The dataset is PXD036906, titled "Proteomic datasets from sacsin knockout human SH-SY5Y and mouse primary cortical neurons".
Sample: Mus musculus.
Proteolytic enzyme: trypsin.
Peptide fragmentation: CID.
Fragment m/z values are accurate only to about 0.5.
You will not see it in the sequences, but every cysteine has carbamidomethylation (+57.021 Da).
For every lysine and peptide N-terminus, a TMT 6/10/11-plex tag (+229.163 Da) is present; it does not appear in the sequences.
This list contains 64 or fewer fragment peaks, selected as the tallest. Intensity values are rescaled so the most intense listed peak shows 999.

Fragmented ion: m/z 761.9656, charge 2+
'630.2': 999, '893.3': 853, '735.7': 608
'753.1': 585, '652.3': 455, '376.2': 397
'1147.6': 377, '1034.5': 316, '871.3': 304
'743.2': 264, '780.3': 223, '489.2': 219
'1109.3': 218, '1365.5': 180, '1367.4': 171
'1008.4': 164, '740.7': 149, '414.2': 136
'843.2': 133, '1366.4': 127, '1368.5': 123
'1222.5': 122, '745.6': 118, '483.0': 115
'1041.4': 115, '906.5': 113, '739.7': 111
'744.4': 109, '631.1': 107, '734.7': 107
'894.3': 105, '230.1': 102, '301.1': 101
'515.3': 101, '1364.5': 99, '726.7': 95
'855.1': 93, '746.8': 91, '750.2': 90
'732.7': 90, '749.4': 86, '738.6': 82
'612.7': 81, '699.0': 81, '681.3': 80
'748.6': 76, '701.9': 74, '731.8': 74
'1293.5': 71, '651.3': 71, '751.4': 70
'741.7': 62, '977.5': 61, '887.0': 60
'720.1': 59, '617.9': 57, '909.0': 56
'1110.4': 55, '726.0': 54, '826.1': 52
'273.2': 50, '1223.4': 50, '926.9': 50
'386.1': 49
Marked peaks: 273.2 [a1] | 301.1 [b1] | 376.2 [y1] | 386.1 [a2] | 414.2 [b2] | 489.2 [y2] | 515.3 [b3] | 630.2 [b4] | 631.1 [b4 13C] | 652.3 [y3] | 743.2 [b5] | 744.4 [b5 13C] | 753.1 [precursor-H2O(2+)] | 780.3 [y4] | 871.3 [b6] | 893.3 [y5] | 894.3 [y5 13C] | 1008.4 [y6] | 1034.5 [b7] | 1109.3 [y7] | 1110.4 [y7 13C] | 1147.6 [b8] | 1222.5 [y8] | 1223.4 [y8 13C]
Peptide call: ALTDLQYIK
Posterior probability: 99%
Mods: only the fixed ones
Formula: C65[13C]8H121N13[15N]2O19
Precursor mass error: -0.4 ppm
Bond coverage: 8 of 8
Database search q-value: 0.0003
Species: Mus musculus
Precursor neutral mass: 1521.917 Da
Residues whose order the peaks leave open: none